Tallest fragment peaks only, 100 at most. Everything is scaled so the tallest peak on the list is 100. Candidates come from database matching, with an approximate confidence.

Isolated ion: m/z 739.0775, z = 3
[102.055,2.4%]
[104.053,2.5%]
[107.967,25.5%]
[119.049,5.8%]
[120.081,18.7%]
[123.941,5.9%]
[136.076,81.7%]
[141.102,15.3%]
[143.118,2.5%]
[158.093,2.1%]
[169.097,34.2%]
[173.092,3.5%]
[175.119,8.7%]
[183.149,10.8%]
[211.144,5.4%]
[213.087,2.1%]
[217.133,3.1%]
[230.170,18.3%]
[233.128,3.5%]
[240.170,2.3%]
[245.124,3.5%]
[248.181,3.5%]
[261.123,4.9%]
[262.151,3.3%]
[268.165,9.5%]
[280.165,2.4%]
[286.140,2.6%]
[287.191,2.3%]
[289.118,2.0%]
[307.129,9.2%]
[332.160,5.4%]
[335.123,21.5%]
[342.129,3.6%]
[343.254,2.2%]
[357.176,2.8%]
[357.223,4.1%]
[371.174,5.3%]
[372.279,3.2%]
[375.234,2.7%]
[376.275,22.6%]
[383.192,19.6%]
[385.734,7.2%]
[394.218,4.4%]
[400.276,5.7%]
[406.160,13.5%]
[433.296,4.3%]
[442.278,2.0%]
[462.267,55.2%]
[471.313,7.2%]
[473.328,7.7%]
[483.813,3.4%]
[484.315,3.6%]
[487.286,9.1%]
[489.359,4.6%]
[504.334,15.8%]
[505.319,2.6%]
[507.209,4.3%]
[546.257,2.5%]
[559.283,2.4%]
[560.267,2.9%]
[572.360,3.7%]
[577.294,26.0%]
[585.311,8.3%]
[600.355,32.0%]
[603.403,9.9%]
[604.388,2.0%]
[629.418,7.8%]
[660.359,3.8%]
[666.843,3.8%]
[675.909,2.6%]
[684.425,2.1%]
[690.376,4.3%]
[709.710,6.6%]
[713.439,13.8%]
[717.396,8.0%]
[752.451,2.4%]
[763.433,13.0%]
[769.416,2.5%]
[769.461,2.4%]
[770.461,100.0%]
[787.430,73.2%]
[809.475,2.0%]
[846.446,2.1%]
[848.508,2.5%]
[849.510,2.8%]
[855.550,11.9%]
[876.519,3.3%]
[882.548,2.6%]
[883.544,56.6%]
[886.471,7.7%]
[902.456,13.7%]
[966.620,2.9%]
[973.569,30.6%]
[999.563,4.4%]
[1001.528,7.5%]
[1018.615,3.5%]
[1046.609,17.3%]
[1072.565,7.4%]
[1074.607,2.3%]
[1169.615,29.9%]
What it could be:
* (+229.16)-GIAELGIYPAVDPLDSISR, 99%
Modified residues: a TMT 6/10/11-plex tag on the N-terminus; Share of listed intensity explained: 68%; Backbone bonds with an ion: 18 of 18; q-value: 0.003; Order not fixed by the main ion series: none
Assigned peaks: 770.461 is b6, 136.076 is Y immonium, 787.430 is y7, 883.544 is b7, 462.267 is y4, 169.097 is internal PA, 600.355 is b4, 1169.615 is y11, 577.294 is y5, 383.192 is internal PAVD, 230.170 is intact tag, 1046.609 is b8, 141.102 is internal PA-28, 713.439 is b5, 902.456 is y8, 855.550 is a7, 183.149 is internal PL-28, 268.165 is internal PAV, 175.119 is y1, 585.311 is y11^2+, 1001.528 is y9, 1072.565 is y10, 471.313 is b3, 400.276 is b2, 332.160 is internal YPA, 211.144 is internal PL, 261.123 is internal YP, 394.218 is y7^2+, 690.376 is y6, 357.223 is y3-18, 666.843 is y12^2+, 572.360 is a4, 245.124 is y2-17, 233.128 is internal YP-28, 1018.615 is a8, 262.151 is y2, 372.279 is a2, 560.267 is y5-17, 375.234 is y3, 286.140 is internal AVD, 769.416 is y7-18, 102.055 is E immonium, 559.283 is y5-18, 752.451 is b6-18, 287.191 is b1, 158.093 is y1-17, 213.087 is internal DP

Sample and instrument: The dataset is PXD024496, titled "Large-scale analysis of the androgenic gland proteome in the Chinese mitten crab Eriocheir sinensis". The sample was obtained from Eriocheir sinensis. Experimental condition: material: androgenic gland. Digestion of the proteins employed trypsin. The instrument was Q Exactive HF, and the fragmentation method was HCD.